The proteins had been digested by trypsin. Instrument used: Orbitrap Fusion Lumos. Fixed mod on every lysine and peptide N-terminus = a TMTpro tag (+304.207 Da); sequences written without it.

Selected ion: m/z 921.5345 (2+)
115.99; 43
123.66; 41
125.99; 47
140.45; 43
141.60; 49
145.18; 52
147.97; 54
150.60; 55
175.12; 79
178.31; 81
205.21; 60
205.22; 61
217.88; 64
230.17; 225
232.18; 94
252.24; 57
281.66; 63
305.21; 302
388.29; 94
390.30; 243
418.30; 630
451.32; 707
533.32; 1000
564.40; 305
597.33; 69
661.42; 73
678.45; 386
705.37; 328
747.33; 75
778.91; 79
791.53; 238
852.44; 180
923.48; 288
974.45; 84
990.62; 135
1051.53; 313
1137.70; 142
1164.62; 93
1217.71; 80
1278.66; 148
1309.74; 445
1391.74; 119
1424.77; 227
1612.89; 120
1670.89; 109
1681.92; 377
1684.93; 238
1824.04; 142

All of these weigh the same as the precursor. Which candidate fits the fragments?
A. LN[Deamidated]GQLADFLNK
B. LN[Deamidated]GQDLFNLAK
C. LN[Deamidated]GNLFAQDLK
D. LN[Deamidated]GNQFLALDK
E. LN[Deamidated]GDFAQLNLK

E
Ion types: b and y; matched: 8 for A, 6 for B, 8 for C, 6 for D and 17 for E.

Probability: 99%
Annotated peaks:
cleaved tag	305.21
a1	390.30
b1	418.30
y1	451.32
b2	533.32
y2	564.40
y3-NH3	661.42
y3	678.45
b4	705.37
y4	791.53
b5	852.44
b6	923.48
y6	990.62
b7	1051.53
y7	1137.70
b8	1164.62
b9	1278.66
y9	1309.74
b10	1391.74
y10	1424.77